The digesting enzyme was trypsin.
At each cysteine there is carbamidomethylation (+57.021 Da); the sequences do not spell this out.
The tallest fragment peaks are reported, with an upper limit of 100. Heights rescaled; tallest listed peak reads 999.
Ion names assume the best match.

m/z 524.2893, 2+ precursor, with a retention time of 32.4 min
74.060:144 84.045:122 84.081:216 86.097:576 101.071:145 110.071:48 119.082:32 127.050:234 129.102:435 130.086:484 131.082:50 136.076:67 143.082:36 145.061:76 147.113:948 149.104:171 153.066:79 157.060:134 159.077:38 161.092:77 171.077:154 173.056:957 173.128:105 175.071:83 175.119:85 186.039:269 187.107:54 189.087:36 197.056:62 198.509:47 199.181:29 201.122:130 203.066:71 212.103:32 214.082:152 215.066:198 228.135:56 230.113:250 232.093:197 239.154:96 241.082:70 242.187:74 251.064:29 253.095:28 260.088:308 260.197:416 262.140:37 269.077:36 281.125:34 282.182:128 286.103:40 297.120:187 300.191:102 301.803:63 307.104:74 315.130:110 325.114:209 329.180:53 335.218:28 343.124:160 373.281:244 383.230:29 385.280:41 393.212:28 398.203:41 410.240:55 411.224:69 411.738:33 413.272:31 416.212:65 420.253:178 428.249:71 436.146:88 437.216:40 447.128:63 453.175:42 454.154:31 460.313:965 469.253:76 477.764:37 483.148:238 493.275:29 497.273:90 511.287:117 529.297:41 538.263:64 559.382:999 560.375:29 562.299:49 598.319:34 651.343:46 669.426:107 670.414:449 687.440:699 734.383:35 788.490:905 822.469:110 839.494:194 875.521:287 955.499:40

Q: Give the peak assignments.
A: {"y5": 559.382, "y4": 460.313, "b2": 173.056, "y1": 147.113, "y7": 788.490, "y6": 687.440, "immonium L/I": 86.097, "y1-NH3": 130.086, "y6-NH3": 670.414, "y1-H2O": 129.102, "y2": 260.197, "b3": 260.088, "y8": 875.521, "int(TQ)": 230.113, "y3": 373.281, "immonium K-NH3": 84.081, "a3": 232.093, "b4-H2O": 343.124, "int(ST-H2O)": 171.077, "immonium Q": 101.071, "immonium T": 74.060, "int(SL)": 201.122, "int(VSL-H2O)": 282.182, "immonium Q-NH3": 84.045, "y6-H2O": 669.426, "int(SL-CO)": 173.128, "int(VSL)": 300.191, "int(N[Deamidated]S-CO)": 175.071, "int(ST-CO)": 161.092, "a2": 145.061, "y2-H2O": 242.187, "int(N[Deamidated]S)": 203.066, "int(QVSL)": 428.249, "int(STQV)": 416.212, "int(QV)": 228.135, "int(VS)": 187.107, "int(TQV)": 329.180, "int(ST)": 189.087, "int(TQ-H2O)": 212.103, "y6-H2O²⁺": 335.218}

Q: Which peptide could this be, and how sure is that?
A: {"GN[Deamidated]STQVSLIK": "firm, 98%"}

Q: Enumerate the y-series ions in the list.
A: y1, y2, y3, y4, y5, y6, y7 and y8.

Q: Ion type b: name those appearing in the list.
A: b2 and b3.